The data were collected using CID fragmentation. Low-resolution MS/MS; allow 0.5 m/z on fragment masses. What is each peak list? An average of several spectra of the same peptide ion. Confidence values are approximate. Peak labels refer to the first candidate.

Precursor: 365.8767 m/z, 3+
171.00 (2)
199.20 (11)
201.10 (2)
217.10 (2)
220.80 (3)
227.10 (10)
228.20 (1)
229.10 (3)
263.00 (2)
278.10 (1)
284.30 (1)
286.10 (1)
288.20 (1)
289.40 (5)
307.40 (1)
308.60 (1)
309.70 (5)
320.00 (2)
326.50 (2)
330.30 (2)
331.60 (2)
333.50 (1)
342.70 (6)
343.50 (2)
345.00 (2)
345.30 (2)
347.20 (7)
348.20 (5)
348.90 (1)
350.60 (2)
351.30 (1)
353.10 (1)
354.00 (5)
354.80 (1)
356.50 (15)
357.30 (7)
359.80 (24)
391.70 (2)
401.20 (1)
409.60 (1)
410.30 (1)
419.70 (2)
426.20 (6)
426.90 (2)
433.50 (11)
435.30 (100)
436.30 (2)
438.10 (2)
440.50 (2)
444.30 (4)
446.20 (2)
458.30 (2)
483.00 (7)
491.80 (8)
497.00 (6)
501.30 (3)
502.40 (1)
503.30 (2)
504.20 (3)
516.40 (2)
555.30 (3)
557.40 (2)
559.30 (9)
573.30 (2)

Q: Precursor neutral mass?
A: M = (m/z − 1.00728) × 3 = 1094.608 Da.

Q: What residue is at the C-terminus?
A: K, that is, lysine.

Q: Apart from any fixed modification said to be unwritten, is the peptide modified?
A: Modifications to report: none.

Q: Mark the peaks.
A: 555.30 -> y5 | 391.70 -> y8²⁺ +GGL | 435.30 -> y9²⁺ +S | 491.80 -> y10²⁺ +L | 227.10 -> b2 +LL | 199.20 -> a2 | 359.80 -> precursor-H2O³⁺

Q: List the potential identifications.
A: LLSGGLDGHVK
Confidence: confident, 99%

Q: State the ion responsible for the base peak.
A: m/z 435.30 corresponds to y9²⁺, i.e. the last 9 residues (SGGLDGHVK), charge 2+.

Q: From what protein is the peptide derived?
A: U3 small nucleolar RNA-associated protein 15 (utp15, O94365), residues 265 to 275.

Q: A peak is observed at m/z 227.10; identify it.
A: m/z 227.10: b2, the first 2 residues (LL), charge 1+.

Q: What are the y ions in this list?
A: y5, y8, y9 and y10.